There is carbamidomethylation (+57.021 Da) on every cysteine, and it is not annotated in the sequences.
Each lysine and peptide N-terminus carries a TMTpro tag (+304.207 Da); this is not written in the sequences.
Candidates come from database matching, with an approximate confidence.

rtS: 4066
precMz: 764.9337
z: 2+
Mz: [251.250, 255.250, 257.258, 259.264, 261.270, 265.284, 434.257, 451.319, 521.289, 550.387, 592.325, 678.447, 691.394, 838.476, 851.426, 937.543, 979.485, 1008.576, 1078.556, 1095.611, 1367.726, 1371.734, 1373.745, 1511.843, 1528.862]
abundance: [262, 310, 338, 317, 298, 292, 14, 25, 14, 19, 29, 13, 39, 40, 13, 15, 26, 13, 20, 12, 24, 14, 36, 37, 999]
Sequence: ESAVCQVK [90%]
Mods: only the fixed ones; Precursor error: -3.1 ppm; Explained intensity: 40%; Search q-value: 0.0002; Observed mass: 1527.853 Da; Stretches of unproven order: none
Peak assignments: y1 at 451.319, y2 at 550.387, y3 at 678.447, y4 at 838.476, y5 at 937.543, y6 at 1008.576, y7 at 1095.611, b1 at 434.257, b2 at 521.289, b3 at 592.325, b4 at 691.394, b5 at 851.426, b6 at 979.485, b7 at 1078.556, p at 1528.862

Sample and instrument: Taxonomy: Cricetulus griseus. The sample was digested using trypsin. Instrument used: timsTOF Pro.